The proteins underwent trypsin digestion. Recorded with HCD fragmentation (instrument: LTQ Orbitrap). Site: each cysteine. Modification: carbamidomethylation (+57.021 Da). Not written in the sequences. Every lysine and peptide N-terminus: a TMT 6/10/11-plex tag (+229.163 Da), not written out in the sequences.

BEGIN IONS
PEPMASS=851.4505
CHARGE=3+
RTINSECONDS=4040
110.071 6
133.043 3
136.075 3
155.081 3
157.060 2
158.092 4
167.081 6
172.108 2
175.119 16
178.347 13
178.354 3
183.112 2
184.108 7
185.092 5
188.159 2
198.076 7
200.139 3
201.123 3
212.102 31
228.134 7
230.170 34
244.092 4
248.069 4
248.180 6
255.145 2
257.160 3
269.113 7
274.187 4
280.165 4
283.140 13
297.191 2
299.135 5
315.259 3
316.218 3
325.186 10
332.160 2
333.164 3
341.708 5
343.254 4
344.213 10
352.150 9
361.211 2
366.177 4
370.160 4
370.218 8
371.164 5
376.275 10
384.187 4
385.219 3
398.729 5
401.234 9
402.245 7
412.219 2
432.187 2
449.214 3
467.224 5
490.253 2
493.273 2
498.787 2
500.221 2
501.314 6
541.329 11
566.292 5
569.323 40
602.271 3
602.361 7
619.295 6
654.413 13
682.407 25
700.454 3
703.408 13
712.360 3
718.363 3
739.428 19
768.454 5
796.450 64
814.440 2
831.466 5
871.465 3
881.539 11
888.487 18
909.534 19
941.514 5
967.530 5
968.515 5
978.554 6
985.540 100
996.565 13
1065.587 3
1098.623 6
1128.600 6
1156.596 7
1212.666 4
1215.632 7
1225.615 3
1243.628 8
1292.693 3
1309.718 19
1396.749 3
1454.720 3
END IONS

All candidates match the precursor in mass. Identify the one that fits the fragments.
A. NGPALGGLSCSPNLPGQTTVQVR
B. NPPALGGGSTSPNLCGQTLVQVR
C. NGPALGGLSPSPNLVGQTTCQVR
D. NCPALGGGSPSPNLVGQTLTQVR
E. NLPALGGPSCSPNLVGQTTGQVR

A = NGPALGGLSCSPNLPGQTTVQVR. The b and y ion matches total 25 for A, 5 for B, 12 for C, 4 for D and 4 for E.

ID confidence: secure
Fragment matches: [(985.540, "y9"), (796.450, "b7"), (569.323, "b4"), (230.170, "cleaved tag"), (212.102, "int(PN)"), (682.407, "b5"), (1309.718, "y12"), (909.534, "b8"), (739.428, "b6"), (888.487, "y8"), (175.119, "y1"), (703.408, "y6"), (654.413, "a5"), (283.140, "int(PGQ)"), (996.565, "b9"), (881.539, "a8"), (541.329, "a4"), (325.186, "int(PNL)"), (344.213, "b1"), (401.234, "b2"), (1243.628, "b11"), (602.361, "y5"), (1156.596, "b10"), (184.108, "int(PN-CO)"), (402.245, "y3"), (228.134, "int(NL)"), (1215.632, "a11"), (167.081, "int(SP-H2O)"), (1128.600, "a10"), (501.314, "y4"), (978.554, "b9-H2O"), (1098.623, "y10"), (968.515, "y9-NH3"), (299.135, "int(SPN)"), (185.092, "int(SP)"), (967.530, "y9-H2O"), (831.466, "y7"), (768.454, "a7"), (1212.666, "y11"), (384.187, "int(PGQT)"), (274.187, "y2"), (248.069, "int(SC)"), (158.092, "y1-NH3"), (1225.615, "b11-H2O"), (1396.749, "y13"), (201.123, "int(LS)"), (155.081, "int(GP)"), (1292.693, "y12-NH3"), (871.465, "y8-NH3"), (1454.720, "b13"), (257.160, "y2-NH3"), (385.219, "y3-NH3"), (133.043, "C(cam) immonium"), (316.218, "a1"), (200.139, "int(NL-CO)"), (183.112, "int(LS-H2O)"), (412.219, "int(SPNL)"), (814.440, "y7-NH3"), (493.273, "y9(2+)")]